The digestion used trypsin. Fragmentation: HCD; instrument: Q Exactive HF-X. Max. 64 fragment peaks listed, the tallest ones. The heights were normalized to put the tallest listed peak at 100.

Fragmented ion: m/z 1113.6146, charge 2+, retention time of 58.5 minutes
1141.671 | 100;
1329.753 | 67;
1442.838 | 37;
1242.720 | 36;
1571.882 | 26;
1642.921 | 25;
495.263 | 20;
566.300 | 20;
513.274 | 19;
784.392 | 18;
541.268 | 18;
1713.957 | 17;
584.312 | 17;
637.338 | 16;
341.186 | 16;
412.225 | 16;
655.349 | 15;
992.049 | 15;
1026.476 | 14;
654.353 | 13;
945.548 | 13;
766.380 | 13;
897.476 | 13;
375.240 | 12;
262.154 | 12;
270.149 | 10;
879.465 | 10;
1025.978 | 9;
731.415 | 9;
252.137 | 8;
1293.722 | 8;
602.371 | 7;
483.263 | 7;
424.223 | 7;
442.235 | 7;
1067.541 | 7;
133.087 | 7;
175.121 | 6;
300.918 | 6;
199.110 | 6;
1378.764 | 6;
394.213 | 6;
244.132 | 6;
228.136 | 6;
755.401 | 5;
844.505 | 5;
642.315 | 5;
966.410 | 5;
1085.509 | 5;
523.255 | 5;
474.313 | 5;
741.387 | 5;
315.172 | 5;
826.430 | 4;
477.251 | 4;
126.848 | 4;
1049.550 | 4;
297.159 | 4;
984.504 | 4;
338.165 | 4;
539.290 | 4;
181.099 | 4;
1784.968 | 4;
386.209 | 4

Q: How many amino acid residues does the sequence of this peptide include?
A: 22 residues.

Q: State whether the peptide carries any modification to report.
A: None.

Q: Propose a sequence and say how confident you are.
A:
* AATPTAAAELSTPVTLEQVISR (99%)

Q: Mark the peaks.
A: 175.121: y1, 181.099: int(TP-H2O), 199.110: int(TP), 228.136: int(QV), 244.132: b3, 252.137: int(ATP-H2O), 262.154: y2, 270.149: int(ATP), 315.172: int(TAAA), 341.186: b4, 375.240: y3, 412.225: int(PTAAA), 424.223: b5-H2O, 442.235: b5, 474.313: y4, 495.263: b6-H2O, 513.274: b6, 541.268: int(PTAAAE), 566.300: b7-H2O, 584.312: b7, 602.371: y5, 637.338: b8-H2O, 655.349: b8, 731.415: y6, 766.380: b9-H2O, 784.392: b9, 844.505: y7, 879.465: b10-H2O, 897.476: b10, 945.548: y8, 984.504: b11, 992.049: y19++, 1067.541: b12-H2O, 1141.671: y10, 1242.720: y11, 1329.753: y12, 1442.838: y13, 1571.882: y14, 1642.921: y15, 1713.957: y16

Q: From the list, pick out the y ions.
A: y1, y2, y3, y4, y5, y6, y7, y8, y10, y11, y12, y13, y14, y15, y16 and y19.

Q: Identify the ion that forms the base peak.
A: The peak at m/z 1141.671 is assigned to y10, which represents the last 10 residues (PVTLEQVISR), charge 1+.